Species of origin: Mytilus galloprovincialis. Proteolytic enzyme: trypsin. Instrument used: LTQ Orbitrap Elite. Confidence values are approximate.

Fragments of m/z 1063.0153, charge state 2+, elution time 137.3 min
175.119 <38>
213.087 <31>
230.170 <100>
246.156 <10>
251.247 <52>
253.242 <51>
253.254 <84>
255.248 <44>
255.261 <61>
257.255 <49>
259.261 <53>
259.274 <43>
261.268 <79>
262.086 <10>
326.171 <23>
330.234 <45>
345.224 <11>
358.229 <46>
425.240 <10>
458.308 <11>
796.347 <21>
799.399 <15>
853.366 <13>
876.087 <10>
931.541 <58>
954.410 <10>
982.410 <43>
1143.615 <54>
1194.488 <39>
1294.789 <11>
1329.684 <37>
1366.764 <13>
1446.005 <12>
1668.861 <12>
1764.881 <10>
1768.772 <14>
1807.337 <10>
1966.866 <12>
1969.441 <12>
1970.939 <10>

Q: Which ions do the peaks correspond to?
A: 175.119 [y1]; 246.156 [y2]; 345.224 [y3]; 458.308 [y4]; 931.541 [y8]; 1143.615 [y10]; 1329.684 [y12]; 358.229 [b1]; 796.347 [b4]; 853.366 [b5]; 982.410 [b6]; 1194.488 [b8]; 330.234 [a1]; 326.171 [internal PDI]; 425.240 [internal PDIV]; 230.170 [intact tag]

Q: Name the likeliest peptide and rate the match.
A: [TMT6plex]-QYC[Carbamidomethyl]DGEPDIVTC[Carbamidomethyl]LVAR [99%]

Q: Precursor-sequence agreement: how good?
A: By calculation the m/z is 1063.0164, which means an error of -1.0 ppm.